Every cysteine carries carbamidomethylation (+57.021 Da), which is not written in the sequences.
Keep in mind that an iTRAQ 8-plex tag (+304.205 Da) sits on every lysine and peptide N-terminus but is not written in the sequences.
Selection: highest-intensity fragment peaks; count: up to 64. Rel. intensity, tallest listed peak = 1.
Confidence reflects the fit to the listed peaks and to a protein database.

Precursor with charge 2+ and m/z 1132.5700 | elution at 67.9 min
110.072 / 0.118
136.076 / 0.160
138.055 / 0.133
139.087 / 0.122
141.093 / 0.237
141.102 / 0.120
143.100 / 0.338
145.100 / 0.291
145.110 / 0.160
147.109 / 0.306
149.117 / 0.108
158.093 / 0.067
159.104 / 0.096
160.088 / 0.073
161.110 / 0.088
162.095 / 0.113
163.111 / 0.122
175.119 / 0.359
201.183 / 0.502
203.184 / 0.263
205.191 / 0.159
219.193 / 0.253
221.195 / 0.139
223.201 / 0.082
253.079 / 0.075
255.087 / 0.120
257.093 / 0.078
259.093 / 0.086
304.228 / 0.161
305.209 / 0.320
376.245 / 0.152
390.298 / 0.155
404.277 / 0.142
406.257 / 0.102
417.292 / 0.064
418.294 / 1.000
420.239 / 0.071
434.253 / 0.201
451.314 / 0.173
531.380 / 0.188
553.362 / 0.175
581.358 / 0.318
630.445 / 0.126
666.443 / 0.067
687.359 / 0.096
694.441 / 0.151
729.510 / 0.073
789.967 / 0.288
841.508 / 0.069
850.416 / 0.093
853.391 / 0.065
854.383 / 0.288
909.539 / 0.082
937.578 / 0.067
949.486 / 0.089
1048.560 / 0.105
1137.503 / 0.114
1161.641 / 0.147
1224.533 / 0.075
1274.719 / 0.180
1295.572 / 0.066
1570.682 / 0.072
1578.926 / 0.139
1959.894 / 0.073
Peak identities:
- 136.076: imm(Y)
- 158.093: y1-17
- 175.119: y1
- 390.298: a1
- 418.294: b1
- 553.362: a2
- 581.358: b2
- 666.443: a3
- 694.441: b3
- 841.508: b4
- 854.383: y7
- 1137.503: y10
- 1224.533: y11
- 1295.572: y12
- 1570.682: y14
Likeliest peptide: LYIFQASPADAGQ(deam)YVCR
Estimated probability: 0.90
Modifications: deamidation on Q13
Theoretical neutral mass: 2263.1250 Da
Precursor error: +0.2 ppm
Bond coverage: 9 of 16
From protein: Basement membrane-specific heparan sulfate proteoglycan core protein (HSPG2, P98160)
Observed mass: 2263.125 Da
Order not fixed by the main ion series: P8-D10, A11-C16

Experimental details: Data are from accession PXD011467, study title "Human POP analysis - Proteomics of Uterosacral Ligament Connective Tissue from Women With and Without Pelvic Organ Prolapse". The sample analysed here came from Homo sapiens. Conditions of this sample: material: uterosacral ligament connective tissue. Enzymatic digestion was performed using trypsin. Run on Q Exactive.